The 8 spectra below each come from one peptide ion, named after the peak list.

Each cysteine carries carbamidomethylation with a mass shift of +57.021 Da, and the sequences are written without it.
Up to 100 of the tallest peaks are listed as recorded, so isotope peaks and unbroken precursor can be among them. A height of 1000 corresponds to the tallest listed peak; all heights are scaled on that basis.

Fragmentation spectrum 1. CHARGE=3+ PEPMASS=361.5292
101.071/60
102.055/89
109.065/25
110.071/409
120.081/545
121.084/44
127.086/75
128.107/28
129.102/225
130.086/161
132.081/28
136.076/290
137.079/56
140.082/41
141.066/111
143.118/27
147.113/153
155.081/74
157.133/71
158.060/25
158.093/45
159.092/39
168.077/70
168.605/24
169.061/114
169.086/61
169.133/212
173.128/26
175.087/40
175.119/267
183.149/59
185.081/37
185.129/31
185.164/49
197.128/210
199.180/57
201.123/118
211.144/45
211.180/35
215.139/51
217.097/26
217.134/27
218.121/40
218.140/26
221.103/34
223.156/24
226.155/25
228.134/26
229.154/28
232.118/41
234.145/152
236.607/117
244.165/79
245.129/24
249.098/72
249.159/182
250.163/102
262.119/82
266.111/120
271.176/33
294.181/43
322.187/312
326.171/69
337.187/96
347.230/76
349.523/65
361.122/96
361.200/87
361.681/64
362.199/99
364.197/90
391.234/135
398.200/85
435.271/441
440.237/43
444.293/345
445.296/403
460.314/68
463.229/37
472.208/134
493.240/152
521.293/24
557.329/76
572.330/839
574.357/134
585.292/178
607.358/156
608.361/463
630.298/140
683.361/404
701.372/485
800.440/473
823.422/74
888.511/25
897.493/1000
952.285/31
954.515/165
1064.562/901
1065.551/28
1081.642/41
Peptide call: QGPVEHIFR
Assignment confidence: secure, 99%
Share of listed intensity explained: 50% | Precursor neutral mass: 1081.566 Da
Peak identities: y1 = 175.119, y2 = 322.187, y3 = 435.271, y4 = 572.330, y5 = 701.372, y6 = 800.440, y7 = 897.493, y8 = 954.515, y5-H2O = 683.361, b2-H2O = 168.077, b2-NH3 = 169.061, b3-NH3 = 266.111, b4-H2O = 364.197, b5-H2O = 493.240, b6-H2O = 630.298, a1 = 101.071, a2 = 158.093, int GP-CO = 127.086, int GP = 155.081, int PV-CO = 169.133, int PV = 197.128, int PVE = 326.171, int PVEH = 463.229, Imm-E = 102.055, Imm-H = 110.071, Imm-F = 120.081, Imm-F iso1 = 121.084

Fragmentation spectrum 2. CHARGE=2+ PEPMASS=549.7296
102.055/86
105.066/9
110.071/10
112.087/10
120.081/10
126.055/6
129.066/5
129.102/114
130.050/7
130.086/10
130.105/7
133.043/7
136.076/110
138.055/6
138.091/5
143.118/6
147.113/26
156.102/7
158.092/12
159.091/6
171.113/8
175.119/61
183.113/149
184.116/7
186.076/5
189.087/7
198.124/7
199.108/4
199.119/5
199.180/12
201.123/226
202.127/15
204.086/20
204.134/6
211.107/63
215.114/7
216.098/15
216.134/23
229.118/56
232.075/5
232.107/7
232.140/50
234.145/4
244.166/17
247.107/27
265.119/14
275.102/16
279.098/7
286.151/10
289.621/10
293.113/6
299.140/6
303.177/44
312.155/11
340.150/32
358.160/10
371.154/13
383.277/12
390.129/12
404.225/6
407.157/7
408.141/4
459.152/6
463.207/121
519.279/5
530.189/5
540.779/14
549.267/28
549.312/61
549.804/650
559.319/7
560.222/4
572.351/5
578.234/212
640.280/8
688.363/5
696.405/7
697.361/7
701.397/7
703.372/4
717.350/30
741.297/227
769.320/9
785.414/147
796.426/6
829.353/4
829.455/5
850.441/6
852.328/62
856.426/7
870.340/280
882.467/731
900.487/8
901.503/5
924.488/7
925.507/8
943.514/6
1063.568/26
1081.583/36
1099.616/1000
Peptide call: EVEYDCAGR
Assignment confidence: secure, 99%
Share of listed intensity explained: 34% | Precursor neutral mass: 1097.445 Da
Peak identities: y1 = 175.119, y2 = 232.140, y3 = 303.177, y4 = 463.207, y4(2+) = 232.107, y5 = 578.234, y5(2+) = 289.621, y6 = 741.297, y6(2+) = 371.154, y7 = 870.340, b2 = 229.118, b3 = 358.160, y1-NH3 = 158.092, y2-NH3 = 215.114, y3-NH3 = 286.151, y5-H2O = 560.222, y7-H2O = 852.328, b2-H2O = 211.107, b3-H2O = 340.150, a1 = 102.055, a2 = 201.123, int AG = 129.066, int CA = 232.075, int EY-CO = 265.119, int EY-H2O = 275.102, int YD = 279.098, int EY = 293.113, int EYD-H2O = 390.129, int EYD = 408.141, Imm-R-NH3 = 112.087, Imm-C(cam) = 133.043, Imm-Y = 136.076, a2 iso1 = 202.127

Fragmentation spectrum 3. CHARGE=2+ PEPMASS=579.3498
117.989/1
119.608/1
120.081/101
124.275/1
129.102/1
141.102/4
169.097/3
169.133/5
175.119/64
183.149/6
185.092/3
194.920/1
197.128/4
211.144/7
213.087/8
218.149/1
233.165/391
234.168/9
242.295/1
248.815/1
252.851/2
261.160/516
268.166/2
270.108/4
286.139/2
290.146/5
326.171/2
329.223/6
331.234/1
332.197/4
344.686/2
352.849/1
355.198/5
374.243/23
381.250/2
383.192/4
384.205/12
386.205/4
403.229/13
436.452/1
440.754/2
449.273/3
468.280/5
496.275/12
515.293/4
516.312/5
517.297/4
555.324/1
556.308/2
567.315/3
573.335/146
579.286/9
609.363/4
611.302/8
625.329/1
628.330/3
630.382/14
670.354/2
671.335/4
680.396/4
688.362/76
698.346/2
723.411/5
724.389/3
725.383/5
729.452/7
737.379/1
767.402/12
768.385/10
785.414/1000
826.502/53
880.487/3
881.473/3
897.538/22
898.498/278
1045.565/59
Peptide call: FIAPVLADIAK
Assignment confidence: probable, 90%
Share of listed intensity explained: 38% | Precursor neutral mass: 1156.685 Da
Peak identities: y2 = 218.149, y3 = 331.234, y5 = 517.297, y6 = 630.382, y7 = 729.452, y8 = 826.502, y9 = 897.538, y9(2+) = 449.273, b2 = 261.160, b3 = 332.197, y1-H2O = 129.102, y9-NH3(2+) = 440.754, a2 = 233.165, int APV = 268.166, int IAPV = 381.250, int PVLAD = 496.275, int PVLADI = 609.363, Imm-F = 120.081, a2 iso1 = 234.168

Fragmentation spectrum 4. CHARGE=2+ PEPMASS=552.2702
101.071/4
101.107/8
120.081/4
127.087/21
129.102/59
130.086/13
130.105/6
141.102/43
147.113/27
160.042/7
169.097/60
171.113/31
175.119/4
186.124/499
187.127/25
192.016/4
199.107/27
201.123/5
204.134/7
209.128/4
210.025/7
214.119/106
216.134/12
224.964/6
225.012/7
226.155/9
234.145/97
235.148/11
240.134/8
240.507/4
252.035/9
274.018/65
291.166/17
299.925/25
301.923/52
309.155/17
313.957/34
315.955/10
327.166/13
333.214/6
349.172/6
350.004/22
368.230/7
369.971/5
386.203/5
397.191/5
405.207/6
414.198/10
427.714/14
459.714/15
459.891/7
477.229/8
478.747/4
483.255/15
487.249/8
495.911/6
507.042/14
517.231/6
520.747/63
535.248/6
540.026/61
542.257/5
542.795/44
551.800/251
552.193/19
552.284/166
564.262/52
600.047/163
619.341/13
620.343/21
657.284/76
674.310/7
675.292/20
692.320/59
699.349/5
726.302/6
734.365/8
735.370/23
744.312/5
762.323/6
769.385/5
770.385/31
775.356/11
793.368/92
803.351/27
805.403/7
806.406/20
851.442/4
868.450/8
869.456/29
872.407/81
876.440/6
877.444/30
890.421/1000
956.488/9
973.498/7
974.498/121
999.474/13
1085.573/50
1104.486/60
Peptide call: NVPTQSQDSK
Assignment confidence: secure, 99%
Share of listed intensity explained: 56% | Precursor neutral mass: 1102.526 Da
Peak identities: y1 = 147.113, y2 = 234.145, y3 = 349.172, y4 = 477.229, y5 = 564.262, y6 = 692.320, y7 = 793.368, y7(2+) = 397.191, y8 = 890.421, b2 = 214.119, y1-H2O = 129.102, y1-NH3 = 130.086, y2-H2O = 216.134, y6-H2O = 674.310, y6-NH3 = 675.292, y7-H2O = 775.356, y8-H2O = 872.407, a2 = 186.124, int PT-CO = 171.113, int PT = 199.107, int PTQ-H2O = 309.155, int PTQ = 327.166, int PTQS = 414.198, int PTQSQ = 542.257, int PTQSQD = 657.284, Imm-Q = 101.071, Imm-K = 101.107, y1-H2O iso1 = 130.105, a2 iso1 = 187.127, y2 iso1 = 235.148

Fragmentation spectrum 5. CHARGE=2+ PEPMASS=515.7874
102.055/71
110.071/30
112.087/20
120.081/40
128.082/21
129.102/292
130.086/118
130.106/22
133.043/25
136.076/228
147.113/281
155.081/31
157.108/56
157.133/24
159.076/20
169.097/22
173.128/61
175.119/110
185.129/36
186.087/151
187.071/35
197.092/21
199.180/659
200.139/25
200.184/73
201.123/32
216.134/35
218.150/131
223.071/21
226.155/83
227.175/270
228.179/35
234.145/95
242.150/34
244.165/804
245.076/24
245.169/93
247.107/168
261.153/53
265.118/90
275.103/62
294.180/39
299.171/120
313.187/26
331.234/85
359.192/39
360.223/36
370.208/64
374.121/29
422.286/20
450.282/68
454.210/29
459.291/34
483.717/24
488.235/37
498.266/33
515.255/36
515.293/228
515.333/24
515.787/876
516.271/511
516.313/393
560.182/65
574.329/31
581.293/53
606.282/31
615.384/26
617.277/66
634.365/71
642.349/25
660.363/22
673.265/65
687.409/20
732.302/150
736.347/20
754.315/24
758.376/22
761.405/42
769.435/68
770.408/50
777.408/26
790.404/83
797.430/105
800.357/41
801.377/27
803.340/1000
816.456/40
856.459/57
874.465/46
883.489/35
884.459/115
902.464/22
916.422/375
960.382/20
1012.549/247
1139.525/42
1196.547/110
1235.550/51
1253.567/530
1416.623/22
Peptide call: RPPVPSYSK
Assignment confidence: probable, 90%
Share of listed intensity explained: 23% | Precursor neutral mass: 1029.560 Da
Peak identities: y1 = 147.113, y2 = 234.145, y5 = 581.293, y7 = 777.408, y8 = 874.465, b4 = 450.282, b6 = 634.365, b7 = 797.430, b8 = 884.459, y1-H2O = 129.102, y1-NH3 = 130.086, y2-H2O = 216.134, y8-H2O = 856.459, a4 = 422.286, a7 = 769.435, precursor(2+) = 515.787, Imm-R-NH3 = 112.087, Imm-Y = 136.076, y1-H2O iso1 = 130.106

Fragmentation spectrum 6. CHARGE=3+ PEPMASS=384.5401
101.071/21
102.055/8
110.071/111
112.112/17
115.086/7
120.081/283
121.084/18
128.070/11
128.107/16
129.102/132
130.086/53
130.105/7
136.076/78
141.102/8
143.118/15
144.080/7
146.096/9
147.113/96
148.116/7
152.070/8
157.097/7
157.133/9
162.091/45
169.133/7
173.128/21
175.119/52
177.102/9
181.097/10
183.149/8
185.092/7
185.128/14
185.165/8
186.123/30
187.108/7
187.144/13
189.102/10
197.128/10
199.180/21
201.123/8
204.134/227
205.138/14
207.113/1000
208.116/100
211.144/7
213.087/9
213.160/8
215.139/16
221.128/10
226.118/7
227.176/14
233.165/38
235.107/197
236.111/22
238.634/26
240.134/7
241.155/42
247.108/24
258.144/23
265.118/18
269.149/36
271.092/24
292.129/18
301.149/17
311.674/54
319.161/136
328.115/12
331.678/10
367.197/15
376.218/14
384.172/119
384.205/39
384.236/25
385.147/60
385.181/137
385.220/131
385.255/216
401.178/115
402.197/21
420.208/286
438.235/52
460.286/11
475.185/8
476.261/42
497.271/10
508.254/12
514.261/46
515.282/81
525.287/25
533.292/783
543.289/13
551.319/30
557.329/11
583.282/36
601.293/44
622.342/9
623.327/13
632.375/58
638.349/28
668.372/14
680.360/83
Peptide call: REDLSLYQK
Assignment confidence: probable, 90%
Share of listed intensity explained: 14% | Precursor neutral mass: 1150.598 Da
Peak identities: y1 = 147.113, y3 = 438.235, y4 = 551.319, y5 = 638.349, y6(2+) = 376.218, b3 = 401.178, b4 = 514.261, b5 = 601.293, b5(2+) = 301.149, y1-H2O = 129.102, y1-NH3 = 130.086, y2-NH3 = 258.144, b5-H2O = 583.282, Imm-Q = 101.071, Imm-E = 102.055, Imm-Y = 136.076, y1-H2O iso1 = 130.105, y1 iso1 = 148.116

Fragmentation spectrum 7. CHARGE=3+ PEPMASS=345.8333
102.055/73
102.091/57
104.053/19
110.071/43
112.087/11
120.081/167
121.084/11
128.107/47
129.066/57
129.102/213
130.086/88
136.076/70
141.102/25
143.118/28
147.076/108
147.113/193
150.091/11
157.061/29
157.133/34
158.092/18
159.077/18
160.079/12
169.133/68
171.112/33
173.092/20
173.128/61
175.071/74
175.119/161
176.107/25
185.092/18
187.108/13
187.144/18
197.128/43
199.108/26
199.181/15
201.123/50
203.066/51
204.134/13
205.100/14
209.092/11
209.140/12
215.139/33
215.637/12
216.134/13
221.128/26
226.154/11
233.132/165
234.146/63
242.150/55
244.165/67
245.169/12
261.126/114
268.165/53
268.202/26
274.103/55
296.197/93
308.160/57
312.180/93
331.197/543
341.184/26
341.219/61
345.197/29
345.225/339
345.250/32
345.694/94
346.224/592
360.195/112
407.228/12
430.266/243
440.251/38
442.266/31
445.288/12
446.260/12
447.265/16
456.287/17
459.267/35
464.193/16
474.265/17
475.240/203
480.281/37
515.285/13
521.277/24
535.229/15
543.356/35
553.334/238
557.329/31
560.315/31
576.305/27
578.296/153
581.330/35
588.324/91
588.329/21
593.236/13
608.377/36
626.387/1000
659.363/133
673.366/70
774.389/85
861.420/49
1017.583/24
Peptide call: SSSDALYHR
Assignment confidence: secure, 99%
Share of listed intensity explained: 15% | Precursor neutral mass: 1034.478 Da
Peak identities: y1 = 175.119, y2 = 312.180, y3 = 475.240, y4 = 588.324, y5 = 659.363, y6 = 774.389, y7 = 861.420, b2 = 175.071, y1-NH3 = 158.092, b2-H2O = 157.061, a2 = 147.076, Imm-H = 110.071, Imm-R-NH3 = 112.087, Imm-Y = 136.076

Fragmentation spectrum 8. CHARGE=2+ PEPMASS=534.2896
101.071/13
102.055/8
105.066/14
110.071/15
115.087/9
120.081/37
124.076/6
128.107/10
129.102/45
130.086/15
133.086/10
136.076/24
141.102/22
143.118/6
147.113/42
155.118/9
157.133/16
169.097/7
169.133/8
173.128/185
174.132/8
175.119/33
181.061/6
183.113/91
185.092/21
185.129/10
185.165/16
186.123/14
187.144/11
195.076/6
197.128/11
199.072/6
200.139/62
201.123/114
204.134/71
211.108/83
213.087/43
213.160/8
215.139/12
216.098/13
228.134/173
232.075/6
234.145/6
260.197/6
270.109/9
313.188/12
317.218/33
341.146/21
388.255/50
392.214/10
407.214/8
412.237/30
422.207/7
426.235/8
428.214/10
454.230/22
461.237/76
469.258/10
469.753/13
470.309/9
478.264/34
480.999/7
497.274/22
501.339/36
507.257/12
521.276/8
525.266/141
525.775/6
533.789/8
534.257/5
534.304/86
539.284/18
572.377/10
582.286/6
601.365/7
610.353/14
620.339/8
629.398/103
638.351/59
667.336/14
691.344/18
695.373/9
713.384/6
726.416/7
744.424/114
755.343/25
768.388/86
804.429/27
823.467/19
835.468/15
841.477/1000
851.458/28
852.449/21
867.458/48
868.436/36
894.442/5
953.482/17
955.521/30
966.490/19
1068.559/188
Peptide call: SLVTQFSASK
Assignment confidence: secure, 99%
Share of listed intensity explained: 19% | Precursor neutral mass: 1066.565 Da
Peak identities: y1 = 147.113, y2 = 234.145, y4 = 392.214, y5 = 539.284, y6 = 667.336, y7 = 768.388, y8 = 867.458, b2 = 201.123, y1-H2O = 129.102, y1-NH3 = 130.086, y5-H2O = 521.276, b2-H2O = 183.113, a2 = 173.128, precursor-NH3(2+) = 525.775, Imm-Q = 101.071, Imm-F = 120.081, a2 iso1 = 174.132

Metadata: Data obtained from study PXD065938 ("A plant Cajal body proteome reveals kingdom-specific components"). The specimen is from Nicotiana benthamiana. Enzyme: trypsin. Fragment m/z values are singly charged equivalents where a charge could be assigned, and as recorded otherwise.